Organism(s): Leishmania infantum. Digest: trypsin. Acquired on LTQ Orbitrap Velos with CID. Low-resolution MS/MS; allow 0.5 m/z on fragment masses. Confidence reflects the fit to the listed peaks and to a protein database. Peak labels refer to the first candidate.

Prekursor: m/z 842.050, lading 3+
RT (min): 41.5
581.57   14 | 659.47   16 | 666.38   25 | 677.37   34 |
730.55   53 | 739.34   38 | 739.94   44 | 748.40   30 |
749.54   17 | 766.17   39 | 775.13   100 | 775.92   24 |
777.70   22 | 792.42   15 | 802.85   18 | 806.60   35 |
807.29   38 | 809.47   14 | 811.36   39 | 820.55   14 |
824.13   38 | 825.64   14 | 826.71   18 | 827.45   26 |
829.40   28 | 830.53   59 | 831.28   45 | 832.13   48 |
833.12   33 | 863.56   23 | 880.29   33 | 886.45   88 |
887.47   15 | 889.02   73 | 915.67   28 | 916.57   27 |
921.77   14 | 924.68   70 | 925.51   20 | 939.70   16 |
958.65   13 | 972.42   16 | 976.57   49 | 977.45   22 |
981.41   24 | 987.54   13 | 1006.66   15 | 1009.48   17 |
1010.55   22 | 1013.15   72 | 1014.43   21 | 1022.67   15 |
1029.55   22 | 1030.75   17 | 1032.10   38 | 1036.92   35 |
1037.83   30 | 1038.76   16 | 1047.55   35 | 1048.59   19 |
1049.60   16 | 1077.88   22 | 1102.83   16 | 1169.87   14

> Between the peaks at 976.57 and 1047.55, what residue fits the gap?
The observed gap, 70.98, agrees with the residue mass of alanine (A), 71.04.

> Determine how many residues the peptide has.
Residues: 22.

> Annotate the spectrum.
{"y5": 666.38, "y6": 829.40, "y7": 886.45, "y8": 1014.43, "y12++": 739.34, "y13++": 775.13, "y15++": 889.02, "y16++": 924.68, "y20++": 1169.87, "b6": 677.37, "b7": 748.40, "b9": 976.57, "b10": 1047.55, "b10-H2O": 1029.55, "b11++ or y9++": 581.57, "b7 isotope": 749.54, "y7 isotope": 887.47, "b9 isotope": 977.45, "b10 isotope": 1048.59}

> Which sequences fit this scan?
ADFETLADLANSDFQGYNTFER (confident, 99%)